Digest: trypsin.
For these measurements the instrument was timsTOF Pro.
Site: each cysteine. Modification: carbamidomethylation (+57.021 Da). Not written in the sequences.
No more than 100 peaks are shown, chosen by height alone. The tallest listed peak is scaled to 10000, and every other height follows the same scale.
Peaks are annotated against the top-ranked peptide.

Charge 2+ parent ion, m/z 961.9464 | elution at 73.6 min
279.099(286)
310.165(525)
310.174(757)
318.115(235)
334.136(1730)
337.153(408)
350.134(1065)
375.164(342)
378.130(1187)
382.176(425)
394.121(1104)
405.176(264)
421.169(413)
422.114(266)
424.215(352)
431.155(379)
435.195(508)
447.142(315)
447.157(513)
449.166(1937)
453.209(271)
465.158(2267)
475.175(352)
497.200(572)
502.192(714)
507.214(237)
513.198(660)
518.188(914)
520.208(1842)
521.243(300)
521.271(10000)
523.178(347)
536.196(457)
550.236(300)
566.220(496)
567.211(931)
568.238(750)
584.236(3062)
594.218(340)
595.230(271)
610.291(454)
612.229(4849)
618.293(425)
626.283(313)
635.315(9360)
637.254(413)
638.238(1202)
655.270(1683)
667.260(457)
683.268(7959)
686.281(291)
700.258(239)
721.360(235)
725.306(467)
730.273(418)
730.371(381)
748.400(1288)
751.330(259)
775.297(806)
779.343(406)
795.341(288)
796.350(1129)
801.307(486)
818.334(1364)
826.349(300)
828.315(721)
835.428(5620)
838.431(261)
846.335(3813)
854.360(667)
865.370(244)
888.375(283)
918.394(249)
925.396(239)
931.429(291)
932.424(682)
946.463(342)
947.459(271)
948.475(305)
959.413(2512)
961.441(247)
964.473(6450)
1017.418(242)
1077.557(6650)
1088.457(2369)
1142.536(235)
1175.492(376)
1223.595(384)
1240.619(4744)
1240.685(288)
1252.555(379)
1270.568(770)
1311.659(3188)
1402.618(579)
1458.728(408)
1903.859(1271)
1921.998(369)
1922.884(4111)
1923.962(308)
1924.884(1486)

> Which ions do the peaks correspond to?
279.099 internal YD, 310.174 y2, 350.134 b3, 375.164 internal PNY, 378.130 internal DDF, 382.176 internal FAY, 424.215 y3, 447.157 b4-H2O, 449.166 internal DDFA, 465.158 b4, 497.200 internal DFAY, 521.271 y4, 584.236 a5, 594.218 b5-H2O, 612.229 b5, 618.293 y5-NH3, 635.315 y5, 655.270 a6, 683.268 b6, 721.360 y12-NH3 2+, 748.400 y6, 818.334 a7, 828.315 b7-H2O, 835.428 y7, 846.335 b7, 946.463 y8-H2O, 947.459 y8-H2O M+1, 959.413 b8, 964.473 y8, 1077.557 y9, 1088.457 b9, 1175.492 b10, 1223.595 y10-NH3, 1240.619 y10, 1270.568 b11-H2O, 1311.659 y11, 1402.618 b12, 1458.728 y12, 1922.884 prec

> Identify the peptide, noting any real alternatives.
AYDDFAYLESINPNYK, probability 99%

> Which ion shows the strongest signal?
That peak, m/z 521.271, is y4: the last 4 residues (PNYK), charge 1+.

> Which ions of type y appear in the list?
y2, y3, y4, y5, y6, y7, y8, y9, y10, y11 and y12.

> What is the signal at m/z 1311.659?
m/z 1311.659: y11, the last 11 residues (AYLESINPNYK), charge 1+.